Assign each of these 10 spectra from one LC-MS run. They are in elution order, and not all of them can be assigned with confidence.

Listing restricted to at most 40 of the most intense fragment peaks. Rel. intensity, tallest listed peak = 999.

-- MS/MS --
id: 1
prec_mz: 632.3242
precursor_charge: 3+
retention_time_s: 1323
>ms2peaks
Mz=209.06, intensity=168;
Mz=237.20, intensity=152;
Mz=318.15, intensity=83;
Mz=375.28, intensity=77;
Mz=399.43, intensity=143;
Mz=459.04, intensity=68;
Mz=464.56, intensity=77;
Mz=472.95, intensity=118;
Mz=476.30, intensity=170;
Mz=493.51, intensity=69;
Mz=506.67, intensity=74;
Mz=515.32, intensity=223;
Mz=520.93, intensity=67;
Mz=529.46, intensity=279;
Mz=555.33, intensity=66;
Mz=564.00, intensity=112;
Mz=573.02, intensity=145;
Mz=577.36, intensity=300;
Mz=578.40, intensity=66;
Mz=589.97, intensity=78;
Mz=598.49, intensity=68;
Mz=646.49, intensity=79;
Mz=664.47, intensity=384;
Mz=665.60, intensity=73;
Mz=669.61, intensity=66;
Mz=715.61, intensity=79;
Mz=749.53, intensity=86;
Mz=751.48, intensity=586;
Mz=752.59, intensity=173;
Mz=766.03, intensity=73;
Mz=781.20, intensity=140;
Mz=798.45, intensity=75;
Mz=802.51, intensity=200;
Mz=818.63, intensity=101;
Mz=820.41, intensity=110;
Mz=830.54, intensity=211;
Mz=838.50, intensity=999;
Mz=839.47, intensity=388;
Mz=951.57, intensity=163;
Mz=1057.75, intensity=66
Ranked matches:
#1 TSAHSK[+57.0215]QFLSSSTTISR: 0.45
#2 TSAH[+57.0215]SKQFLSSSTTISR: 0.15
#3 [+57.0215]-TSAHSKQFLSSSTTISR: 0.10
Same sequence; the site is what is uncertain.
Peak annotations (top candidate):
375.28	y3
399.43	b7^2+
472.95	b8^2+
476.30	y4
529.46	b9^2+
564.00	b10-H2O^2+ or y15-H2O^3+
573.02	b10^2+
577.36	y5
578.40	y5 isotope
646.49	y6-H2O
664.47	y6
665.60	y6 isotope
751.48	y7
752.59	y7 isotope
818.63	y14^2+
838.50	y8
839.47	y8 isotope
951.57	y9
1057.75	b9

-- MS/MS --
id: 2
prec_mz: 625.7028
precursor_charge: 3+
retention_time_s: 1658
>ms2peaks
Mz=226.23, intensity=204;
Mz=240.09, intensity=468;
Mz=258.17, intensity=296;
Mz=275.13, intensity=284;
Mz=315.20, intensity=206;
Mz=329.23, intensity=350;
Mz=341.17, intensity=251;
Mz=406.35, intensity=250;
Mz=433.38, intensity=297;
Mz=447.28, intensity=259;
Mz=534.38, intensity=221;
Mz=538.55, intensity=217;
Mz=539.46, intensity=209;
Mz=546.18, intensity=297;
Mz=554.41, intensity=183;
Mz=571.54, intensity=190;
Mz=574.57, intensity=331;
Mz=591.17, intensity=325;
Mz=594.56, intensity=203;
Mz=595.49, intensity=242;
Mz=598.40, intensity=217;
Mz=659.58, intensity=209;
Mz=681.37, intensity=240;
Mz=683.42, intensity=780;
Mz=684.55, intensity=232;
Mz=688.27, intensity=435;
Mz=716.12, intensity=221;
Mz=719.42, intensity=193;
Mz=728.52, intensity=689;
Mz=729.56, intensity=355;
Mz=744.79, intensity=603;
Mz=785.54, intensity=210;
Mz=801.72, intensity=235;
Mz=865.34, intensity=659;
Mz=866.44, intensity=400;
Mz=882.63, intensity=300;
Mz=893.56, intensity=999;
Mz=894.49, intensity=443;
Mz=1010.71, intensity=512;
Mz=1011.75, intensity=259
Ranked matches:
#1 [+57.0215]-RKVIEQAQHINLLQK: 0.40
#2 RK[+57.0215]VIEQAQHINLLQK: 0.30
Same sequence; the site is what is uncertain.
Peak annotations (top candidate):
258.17	y2-NH3
275.13	y2
406.35	b6^2+
554.41	b4
574.57	b9^2+
598.40	y5-NH3
683.42	b5
684.55	b5 isotope
688.27	b11^2+
728.52	y6
729.56	y6 isotope
744.79	b12^2+
865.34	b14^2+ or y7
882.63	b7
1010.71	b8
1011.75	b8 isotope

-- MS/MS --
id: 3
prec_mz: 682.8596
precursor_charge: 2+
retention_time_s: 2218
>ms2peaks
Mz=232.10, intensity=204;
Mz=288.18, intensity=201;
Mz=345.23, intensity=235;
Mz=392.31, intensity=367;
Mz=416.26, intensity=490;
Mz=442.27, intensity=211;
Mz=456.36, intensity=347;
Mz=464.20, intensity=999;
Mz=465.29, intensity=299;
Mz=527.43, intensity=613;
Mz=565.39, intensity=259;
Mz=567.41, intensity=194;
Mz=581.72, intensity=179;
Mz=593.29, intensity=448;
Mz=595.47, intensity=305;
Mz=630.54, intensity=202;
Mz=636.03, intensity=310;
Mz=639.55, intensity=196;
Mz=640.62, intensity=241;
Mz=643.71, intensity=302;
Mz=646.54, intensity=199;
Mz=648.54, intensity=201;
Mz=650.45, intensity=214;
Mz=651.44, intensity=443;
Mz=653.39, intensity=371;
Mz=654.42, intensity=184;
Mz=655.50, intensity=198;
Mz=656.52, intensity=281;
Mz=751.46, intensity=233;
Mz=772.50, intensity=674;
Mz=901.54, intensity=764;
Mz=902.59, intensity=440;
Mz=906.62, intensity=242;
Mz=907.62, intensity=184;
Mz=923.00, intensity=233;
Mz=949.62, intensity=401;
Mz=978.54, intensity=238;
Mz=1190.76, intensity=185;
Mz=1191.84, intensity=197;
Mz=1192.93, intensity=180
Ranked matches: unidentified

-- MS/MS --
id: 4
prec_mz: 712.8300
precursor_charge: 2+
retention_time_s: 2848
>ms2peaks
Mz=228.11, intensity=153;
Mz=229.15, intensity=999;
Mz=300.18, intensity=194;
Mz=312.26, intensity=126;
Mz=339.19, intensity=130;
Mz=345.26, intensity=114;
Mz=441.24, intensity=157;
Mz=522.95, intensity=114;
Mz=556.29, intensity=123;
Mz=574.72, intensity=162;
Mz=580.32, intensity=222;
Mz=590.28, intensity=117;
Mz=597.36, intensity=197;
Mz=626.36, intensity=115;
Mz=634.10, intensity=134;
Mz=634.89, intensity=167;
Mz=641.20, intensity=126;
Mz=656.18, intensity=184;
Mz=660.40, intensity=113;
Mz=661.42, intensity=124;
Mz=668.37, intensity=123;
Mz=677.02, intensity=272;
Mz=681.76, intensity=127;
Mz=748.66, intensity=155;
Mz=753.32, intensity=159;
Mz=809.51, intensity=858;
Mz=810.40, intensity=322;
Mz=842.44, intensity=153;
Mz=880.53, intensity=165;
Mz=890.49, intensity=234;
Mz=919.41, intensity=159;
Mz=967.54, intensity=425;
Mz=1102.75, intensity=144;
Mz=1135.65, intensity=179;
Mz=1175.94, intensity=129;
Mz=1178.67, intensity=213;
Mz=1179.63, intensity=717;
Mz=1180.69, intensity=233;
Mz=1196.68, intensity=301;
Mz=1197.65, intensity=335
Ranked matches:
#1 QVTESAPDSSTAPL and a sodium ion in place of a proton (+21.982 Da), position not fixed by the fragments: 0.40
Peak annotations:
228.11	b2
229.15	y2
300.18	y3
312.26	b3-NH3
441.24	b4-NH3
809.51	y8
810.40	y8 isotope
880.53	y9
919.41	b9-H2O
967.54	y10
1178.67	b12-H2O
1179.63	b12-NH3 or y12-H2O
1196.68	b12
1197.65	y12

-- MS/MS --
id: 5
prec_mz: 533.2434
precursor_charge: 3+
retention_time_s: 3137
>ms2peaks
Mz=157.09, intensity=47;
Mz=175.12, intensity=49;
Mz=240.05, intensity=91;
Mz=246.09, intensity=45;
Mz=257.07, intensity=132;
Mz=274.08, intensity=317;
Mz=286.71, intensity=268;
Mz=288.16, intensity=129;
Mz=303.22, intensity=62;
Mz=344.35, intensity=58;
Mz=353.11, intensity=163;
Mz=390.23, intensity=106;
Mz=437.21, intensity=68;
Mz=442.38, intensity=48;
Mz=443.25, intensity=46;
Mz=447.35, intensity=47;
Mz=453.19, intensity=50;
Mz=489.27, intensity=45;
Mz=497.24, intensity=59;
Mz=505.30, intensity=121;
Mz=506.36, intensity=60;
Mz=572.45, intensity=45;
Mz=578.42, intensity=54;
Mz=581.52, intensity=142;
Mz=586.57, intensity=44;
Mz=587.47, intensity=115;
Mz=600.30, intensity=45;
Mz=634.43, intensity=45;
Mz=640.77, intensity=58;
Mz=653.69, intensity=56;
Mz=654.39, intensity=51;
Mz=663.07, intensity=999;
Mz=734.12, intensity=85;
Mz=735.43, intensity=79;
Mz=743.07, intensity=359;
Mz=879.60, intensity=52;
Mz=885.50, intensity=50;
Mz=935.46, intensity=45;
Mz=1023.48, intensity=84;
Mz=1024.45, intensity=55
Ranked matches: unassigned

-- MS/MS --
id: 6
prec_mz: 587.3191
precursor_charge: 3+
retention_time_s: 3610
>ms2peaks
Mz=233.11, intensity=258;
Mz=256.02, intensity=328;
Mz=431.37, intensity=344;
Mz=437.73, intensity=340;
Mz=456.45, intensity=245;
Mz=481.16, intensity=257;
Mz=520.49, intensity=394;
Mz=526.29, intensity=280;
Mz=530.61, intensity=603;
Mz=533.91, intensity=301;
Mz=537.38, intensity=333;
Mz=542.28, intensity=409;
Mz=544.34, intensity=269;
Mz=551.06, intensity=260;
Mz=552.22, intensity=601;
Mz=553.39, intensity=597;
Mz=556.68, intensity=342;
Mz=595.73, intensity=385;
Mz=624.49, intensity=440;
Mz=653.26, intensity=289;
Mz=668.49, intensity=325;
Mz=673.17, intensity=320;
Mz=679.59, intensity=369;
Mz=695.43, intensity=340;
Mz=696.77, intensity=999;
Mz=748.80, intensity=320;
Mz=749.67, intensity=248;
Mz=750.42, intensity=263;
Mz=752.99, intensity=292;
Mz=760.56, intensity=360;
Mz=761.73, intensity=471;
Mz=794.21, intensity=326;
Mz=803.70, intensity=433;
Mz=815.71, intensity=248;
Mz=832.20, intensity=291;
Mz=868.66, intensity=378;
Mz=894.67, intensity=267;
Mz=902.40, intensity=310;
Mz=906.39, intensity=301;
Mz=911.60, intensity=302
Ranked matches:
#1 PGTLSDLSDLHAHKLR: 0.99
Molecular formula: C76H126N24O24
Peak annotations:
256.02	b3
456.45	b5
595.73	y10^2+
624.49	y5
653.26	y11^2+
673.17	b13^2+
696.77	y12^2+
752.99	y13^2+
761.73	y6
803.70	y14^2+
832.20	y15^2+

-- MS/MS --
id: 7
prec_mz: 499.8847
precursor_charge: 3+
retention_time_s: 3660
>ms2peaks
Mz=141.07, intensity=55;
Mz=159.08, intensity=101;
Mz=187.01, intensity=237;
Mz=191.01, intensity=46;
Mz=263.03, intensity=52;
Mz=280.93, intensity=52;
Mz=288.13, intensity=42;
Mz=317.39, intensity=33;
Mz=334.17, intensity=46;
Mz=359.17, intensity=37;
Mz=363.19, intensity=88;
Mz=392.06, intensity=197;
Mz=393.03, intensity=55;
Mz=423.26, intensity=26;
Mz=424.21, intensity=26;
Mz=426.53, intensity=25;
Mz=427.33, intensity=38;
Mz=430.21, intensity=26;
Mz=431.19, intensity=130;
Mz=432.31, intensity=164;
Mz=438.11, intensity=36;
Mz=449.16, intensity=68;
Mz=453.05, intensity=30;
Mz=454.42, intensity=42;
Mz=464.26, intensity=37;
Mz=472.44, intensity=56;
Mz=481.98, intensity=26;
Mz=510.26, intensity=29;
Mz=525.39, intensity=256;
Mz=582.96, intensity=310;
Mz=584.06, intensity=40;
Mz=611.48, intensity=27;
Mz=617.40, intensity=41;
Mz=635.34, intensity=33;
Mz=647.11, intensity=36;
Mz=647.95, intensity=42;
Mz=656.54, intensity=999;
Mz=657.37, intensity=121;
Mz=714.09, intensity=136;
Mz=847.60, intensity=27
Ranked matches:
#1 ADFDWDHTFSTR: 0.99
Molecular formula: C67H88N18O22
Peak annotations:
159.08	immonium W
187.01	b2
334.17	b3
363.19	y3
431.19	b4-H2O
432.31	y7^2+
449.16	b4
510.26	y4
525.39	y8^2+
582.96	y9^2+
635.34	b5
656.54	y10^2+
714.09	y11^2+

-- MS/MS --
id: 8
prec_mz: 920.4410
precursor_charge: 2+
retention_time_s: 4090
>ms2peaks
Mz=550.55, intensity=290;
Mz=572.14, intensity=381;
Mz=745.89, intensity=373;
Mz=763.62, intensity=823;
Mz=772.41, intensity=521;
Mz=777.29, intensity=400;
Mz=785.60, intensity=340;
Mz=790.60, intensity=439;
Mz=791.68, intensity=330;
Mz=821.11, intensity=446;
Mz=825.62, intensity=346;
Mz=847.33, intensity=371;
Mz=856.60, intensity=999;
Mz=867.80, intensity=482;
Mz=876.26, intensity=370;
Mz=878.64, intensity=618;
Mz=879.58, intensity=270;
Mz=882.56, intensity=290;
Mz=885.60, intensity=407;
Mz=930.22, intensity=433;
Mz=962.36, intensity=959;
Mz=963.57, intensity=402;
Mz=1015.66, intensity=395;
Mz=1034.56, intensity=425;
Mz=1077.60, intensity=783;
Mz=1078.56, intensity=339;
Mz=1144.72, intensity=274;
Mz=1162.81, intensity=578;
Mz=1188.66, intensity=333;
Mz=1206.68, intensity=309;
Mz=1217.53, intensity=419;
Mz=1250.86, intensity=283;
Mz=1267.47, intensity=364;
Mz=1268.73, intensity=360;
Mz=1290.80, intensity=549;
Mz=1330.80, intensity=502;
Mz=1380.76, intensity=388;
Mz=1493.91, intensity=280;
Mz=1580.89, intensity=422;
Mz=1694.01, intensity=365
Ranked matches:
#1 SIYGEKFDDENFILK and a sodium ion in place of a proton (+21.982 Da), position not fixed by the fragments: 0.90
Peak annotations:
550.55	b5
763.62	y6
825.62	b7
878.64	y7
879.58	y7 isotope
1015.66	y8
1077.60	b9
1078.56	b9 isotope
1144.72	y9-H2O
1162.81	y9
1188.66	b10-H2O
1206.68	b10
1290.80	y10
1580.89	b13
1694.01	b14

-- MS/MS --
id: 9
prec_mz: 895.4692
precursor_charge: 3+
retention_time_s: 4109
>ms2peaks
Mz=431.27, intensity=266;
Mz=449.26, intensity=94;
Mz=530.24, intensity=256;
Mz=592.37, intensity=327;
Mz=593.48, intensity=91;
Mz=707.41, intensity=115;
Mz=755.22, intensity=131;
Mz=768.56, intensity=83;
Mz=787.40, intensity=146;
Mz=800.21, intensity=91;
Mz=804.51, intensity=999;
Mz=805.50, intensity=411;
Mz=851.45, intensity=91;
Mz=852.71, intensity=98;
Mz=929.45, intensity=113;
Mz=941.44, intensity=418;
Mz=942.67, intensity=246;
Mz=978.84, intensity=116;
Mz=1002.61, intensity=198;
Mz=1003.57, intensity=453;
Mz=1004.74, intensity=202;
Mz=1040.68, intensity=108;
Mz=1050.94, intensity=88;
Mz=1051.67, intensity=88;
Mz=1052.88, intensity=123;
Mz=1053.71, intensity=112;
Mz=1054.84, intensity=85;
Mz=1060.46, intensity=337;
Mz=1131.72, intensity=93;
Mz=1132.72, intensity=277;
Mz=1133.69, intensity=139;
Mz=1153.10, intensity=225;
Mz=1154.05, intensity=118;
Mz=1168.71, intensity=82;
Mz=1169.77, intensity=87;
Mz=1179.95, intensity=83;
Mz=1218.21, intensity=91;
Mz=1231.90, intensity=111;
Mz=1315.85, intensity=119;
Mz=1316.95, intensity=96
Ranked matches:
#1 ESYSVYVYK[+57.0215]VLKQVHPDTGISSK: 0.45
#2 ESYSVYVYKVLK[+57.0215]QVHPDTGISSK: 0.25
Same sequence; the site is what is uncertain.
Peak annotations (top candidate):
449.26	b4-H2O
592.37	y6
593.48	y6 isotope
707.41	y7
755.22	y14^2+
787.40	y8-NH3
804.51	y8
805.50	y8 isotope
852.71	y22^3+
929.45	y16^2+
941.44	y9
978.84	y17^2+
1040.68	y10
1060.46	y18^2+
1153.10	y20^2+
1168.71	y11

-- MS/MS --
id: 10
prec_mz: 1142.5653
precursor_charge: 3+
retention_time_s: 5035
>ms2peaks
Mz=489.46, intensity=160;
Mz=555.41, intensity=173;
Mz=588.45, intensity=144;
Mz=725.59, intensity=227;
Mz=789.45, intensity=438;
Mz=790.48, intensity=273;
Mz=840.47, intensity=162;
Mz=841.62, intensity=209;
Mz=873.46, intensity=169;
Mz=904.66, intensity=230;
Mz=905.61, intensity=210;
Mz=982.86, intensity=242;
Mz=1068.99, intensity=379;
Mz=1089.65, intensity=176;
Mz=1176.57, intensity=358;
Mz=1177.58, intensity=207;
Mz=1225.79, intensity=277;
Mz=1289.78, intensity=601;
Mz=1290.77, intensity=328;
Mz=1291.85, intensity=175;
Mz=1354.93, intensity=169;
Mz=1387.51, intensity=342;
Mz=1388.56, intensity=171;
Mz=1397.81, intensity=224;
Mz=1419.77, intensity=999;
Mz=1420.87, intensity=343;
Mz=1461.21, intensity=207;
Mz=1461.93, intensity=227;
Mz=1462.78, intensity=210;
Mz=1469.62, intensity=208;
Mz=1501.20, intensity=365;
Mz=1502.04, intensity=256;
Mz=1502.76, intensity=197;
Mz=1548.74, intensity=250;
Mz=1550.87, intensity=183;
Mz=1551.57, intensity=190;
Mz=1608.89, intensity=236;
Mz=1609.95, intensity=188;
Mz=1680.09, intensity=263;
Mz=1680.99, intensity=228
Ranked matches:
#1 LLVVYPWTQ[+0.9840]RFFEHFGDLSNADAVM[+15.9949]NNPK: 0.70
#2 LLVVYPWTQRFFEHFGDLSNADAVM[+15.9949]NNPK picked at isotope +1: 0.05
The 1 Da shift has two readings: isotope or deamidation.
Peak annotations (top candidate):
588.45	b5
789.45	y7
790.48	y7 isotope
873.46	y16^2+
904.66	y8
1068.99	b17^2+
1089.65	y10
1176.57	y11
1177.58	y11 isotope
1289.78	y12
1290.77	y12 isotope
1354.93	b23^2+
1419.77	y24^2+
1461.93	y14
1462.78	y14 isotope
1501.20	y25^2+
1550.87	y26^2+
1608.89	y15
1609.95	y15 isotope

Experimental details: Species sampled: Ovis aries. Granulosa cells lysed in SDS buffer; 50 µg protein run on SDS-PAGE, cut into 4 strips, in-gel reduced, alkylated, trypsin digested, C18 cleaned; nanoLC (C18, 90 min gradient) on LTQ Orbitrap Velos Pro, positive DDA top-20 CID. Sample conditions: strain: Ile-de-France; material: granulosa cells from preovulatory follicles; fraction: gel band 4. Protease used: trypsin. Spectrometer: LTQ Orbitrap Velos. Fragment tolerance: 0.5 m/z.